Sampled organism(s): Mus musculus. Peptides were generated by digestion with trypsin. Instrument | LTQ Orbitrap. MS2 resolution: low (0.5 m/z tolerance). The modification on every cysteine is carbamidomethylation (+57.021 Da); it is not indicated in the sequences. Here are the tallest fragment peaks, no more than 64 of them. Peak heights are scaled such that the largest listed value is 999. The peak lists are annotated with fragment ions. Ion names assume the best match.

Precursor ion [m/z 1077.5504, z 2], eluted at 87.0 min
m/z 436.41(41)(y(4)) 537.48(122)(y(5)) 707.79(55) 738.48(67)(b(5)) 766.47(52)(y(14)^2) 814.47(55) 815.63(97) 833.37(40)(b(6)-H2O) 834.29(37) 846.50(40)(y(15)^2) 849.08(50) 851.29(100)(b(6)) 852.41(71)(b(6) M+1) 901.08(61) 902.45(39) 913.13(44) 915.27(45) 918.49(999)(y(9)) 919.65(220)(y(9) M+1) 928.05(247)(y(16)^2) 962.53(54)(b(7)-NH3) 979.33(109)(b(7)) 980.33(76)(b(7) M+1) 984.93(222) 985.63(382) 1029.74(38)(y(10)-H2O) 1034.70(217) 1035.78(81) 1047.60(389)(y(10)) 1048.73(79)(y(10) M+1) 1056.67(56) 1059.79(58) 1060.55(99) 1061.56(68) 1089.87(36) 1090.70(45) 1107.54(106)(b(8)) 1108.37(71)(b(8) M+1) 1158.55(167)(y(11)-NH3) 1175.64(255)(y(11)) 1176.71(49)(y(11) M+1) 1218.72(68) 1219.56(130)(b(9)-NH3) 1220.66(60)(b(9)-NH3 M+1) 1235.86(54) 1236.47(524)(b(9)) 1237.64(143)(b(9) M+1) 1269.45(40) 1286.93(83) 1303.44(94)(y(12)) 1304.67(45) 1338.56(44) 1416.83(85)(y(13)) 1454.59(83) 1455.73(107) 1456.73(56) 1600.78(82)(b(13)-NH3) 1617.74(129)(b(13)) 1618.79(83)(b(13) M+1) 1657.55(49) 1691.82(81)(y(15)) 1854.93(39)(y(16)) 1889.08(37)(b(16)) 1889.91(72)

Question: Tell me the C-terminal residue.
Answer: Lysine, K.

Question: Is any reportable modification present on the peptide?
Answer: Yes, it has a heavy SILAC label on K18.

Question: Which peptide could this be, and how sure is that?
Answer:
- LWYCDLQQEPNGITGILK[+6.0201] - secure, 99%